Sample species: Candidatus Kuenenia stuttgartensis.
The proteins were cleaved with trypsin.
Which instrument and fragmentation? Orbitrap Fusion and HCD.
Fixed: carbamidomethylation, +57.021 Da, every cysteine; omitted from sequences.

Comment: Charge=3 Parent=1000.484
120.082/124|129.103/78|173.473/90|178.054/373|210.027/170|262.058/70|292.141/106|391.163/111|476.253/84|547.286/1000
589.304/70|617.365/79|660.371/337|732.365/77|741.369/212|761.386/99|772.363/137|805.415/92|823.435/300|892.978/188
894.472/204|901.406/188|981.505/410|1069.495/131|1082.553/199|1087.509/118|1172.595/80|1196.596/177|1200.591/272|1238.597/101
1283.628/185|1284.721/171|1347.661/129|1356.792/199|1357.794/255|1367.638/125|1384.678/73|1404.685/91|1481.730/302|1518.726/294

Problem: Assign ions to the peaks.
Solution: 547.286 y5, 981.505 y9, 660.371 y6, 1481.730 y14, 823.435 y7, 1518.726 b14, 1200.591 b11, 741.369 y14^2, 894.472 y8, 1082.553 y10, 901.406 b8, 1283.628 y12, 1196.596 y11, 772.363 b7, 1069.495 b10-18, 1347.661 b12, 120.082 immonium F, 1087.509 b10, 1404.685 b13, 1172.595 a11, 732.365 y14-18^2, 1384.678 y13

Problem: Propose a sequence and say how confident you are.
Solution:
1) GIRDTNDEVSLFGNPTSNTSAYLPSSTR (prob. 99%)

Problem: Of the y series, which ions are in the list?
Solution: y5, y6, y7, y8, y9, y10, y11, y12, y13 and y14.

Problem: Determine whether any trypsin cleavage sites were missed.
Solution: 1 in total, after R3.

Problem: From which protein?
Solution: S-layer protein (KsCSTR_09970, A0A6G7GLF5, Kuenenia stuttgartiensis), residues 391 to 418.

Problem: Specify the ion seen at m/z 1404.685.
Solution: The signal at m/z 1404.685 corresponds to b13, namely the first 13 residues (GIRDTNDEVSLFG), charge 1+.